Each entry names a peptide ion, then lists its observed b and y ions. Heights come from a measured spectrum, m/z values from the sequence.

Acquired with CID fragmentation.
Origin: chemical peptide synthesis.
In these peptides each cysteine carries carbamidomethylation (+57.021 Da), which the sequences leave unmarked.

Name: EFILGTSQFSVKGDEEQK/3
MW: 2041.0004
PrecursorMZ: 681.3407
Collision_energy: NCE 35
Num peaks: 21
277.118 30 b2
390.202 40 b3
417.204 10 y7++
503.286 30 b4
510.254 20 y9++
560.308 20 b5
583.788 40 y10++
647.817 50 y11++
648.284 40 y5
661.356 30 b6
669.359 749 b12++
691.333 170 y12++
705.305 20 y6
741.857 160 y13++
770.368 999 y14++
826.910 509 y15++
833.400 10 y7
876.446 10 b8
883.452 180 y16++
948.455 10 b17++
956.986 10 y17++

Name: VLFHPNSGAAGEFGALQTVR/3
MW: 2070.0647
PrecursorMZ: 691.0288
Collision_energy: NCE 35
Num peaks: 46
274.187 220 y2
344.211 10 y6++
360.228 20 b3
372.722 20 y7++
375.235 270 y3
398.211 20 b7++
446.256 250 y8++
462.240 30 b9++
497.287 60 b4
497.759 40 b10++
503.294 589 y4
510.777 60 y9++
526.270 90 b11++
539.288 70 y10++
574.807 70 y11++
590.791 440 b12++
594.340 20 b5
610.325 40 y12++
616.378 450 y5
638.836 40 y13++
664.325 509 b13++
682.352 180 y14++
687.415 20 y6
708.383 20 b6
728.354 839 b15++
739.373 10 y15++
744.436 819 y7
784.896 999 b16++
787.900 40 y16++
795.415 30 b7
848.926 649 b17++
852.436 20 b8
856.429 30 y17++
891.505 410 y8
899.450 869 b18++
923.473 180 b9
929.963 50 y18++
948.984 370 b19++
986.505 30 y19++
994.510 150 b10
1020.547 40 y9
1051.532 60 b11
1077.569 50 y10
1148.606 30 y11
1180.575 220 b12
1327.643 20 b13

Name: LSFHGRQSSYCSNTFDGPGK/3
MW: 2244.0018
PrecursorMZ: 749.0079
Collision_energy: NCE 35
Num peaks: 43
301.187 70 y3
358.208 440 y4
361.179 20 y7++
413.720 50 b7++
457.236 140 b8++
461.717 40 y9++
473.235 60 y5
485.251 100 b4
500.752 120 b9++
541.732 40 y10++
542.272 70 b5
582.283 130 b10++
620.304 160 y6
623.264 30 y11++
662.299 290 b11++
666.780 10 y12++
698.373 100 b6
705.815 190 b12++
710.296 20 y13++
721.352 230 y7
762.836 120 b13++
813.360 140 b14++
826.432 60 b7
835.394 140 y8
852.376 50 y15++
880.886 749 y16++
886.894 60 b15++
913.464 50 b8
922.427 340 y9
944.408 999 b16++
949.416 390 y17++
972.918 170 b17++
1000.496 50 b9
1021.445 40 b18++
1022.950 130 y18++
1049.955 120 b19++
1066.466 60 y19++
1082.457 240 y10
1163.559 70 b10
1245.521 70 y11
1323.590 20 b11
1332.552 20 y12
1419.584 10 y13

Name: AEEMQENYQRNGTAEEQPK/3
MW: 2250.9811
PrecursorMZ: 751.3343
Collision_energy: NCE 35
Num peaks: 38
244.166 65 y2
330.130 174 b3
351.177 11 y6++
372.224 65 y3
401.701 43 y7++
430.211 33 y8++
461.170 152 b4
487.233 22 y9++
501.267 130 y4
565.283 586 y10++
589.229 195 b5
629.313 358 y11++
630.309 391 y5
640.272 239 b10++
697.294 87 b11++
701.346 793 y6
710.844 304 y12++
718.271 261 b6
725.804 217 b12++
767.866 554 y13++
776.328 402 b13++
802.394 326 y7
811.847 163 b14++
832.314 836 b7
859.416 250 y8
876.368 163 b15++
896.416 597 y15++
961.937 684 y16++
973.458 174 y9
995.378 217 b8
1004.919 195 b17++
1026.458 999 y17++
1053.445 54 b18++
1090.979 54 y18++
1123.436 141 b9
1129.560 11 y10
1257.618 22 y11
1393.580 11 b11

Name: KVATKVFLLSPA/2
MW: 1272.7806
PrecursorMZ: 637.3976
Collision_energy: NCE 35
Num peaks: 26
187.108 160 y2
228.171 20 b2
274.140 280 y3
299.208 20 b3
314.213 20 b6++
387.224 30 y4
400.255 30 b4
444.289 20 b8++
488.297 30 y9++
500.308 70 y5
523.816 60 y10++
528.350 100 b5
544.347 160 b10++
573.350 90 y11++
592.874 290 b11++
627.419 130 b6
647.376 30 y6
746.445 40 y7
774.487 160 b7
874.540 40 y8
887.571 150 b8
975.587 50 y9
1000.655 739 b9
1046.625 210 y10
1087.687 999 b10
1145.693 150 y11

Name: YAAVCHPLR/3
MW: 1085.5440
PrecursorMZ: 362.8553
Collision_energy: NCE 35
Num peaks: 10
175.119 20 y1
235.108 140 b2
306.145 20 b3
341.676 30 y5++
351.655 20 b6++
385.256 30 y3
391.211 80 y6++
426.729 999 y7++
462.248 300 y8++
522.315 10 y4

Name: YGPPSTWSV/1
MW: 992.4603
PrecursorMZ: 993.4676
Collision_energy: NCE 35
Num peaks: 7
502.230 20 b5
603.277 50 b6
676.330 40 y6
773.383 999 y7
789.357 250 b7
830.404 20 y8
876.389 90 b8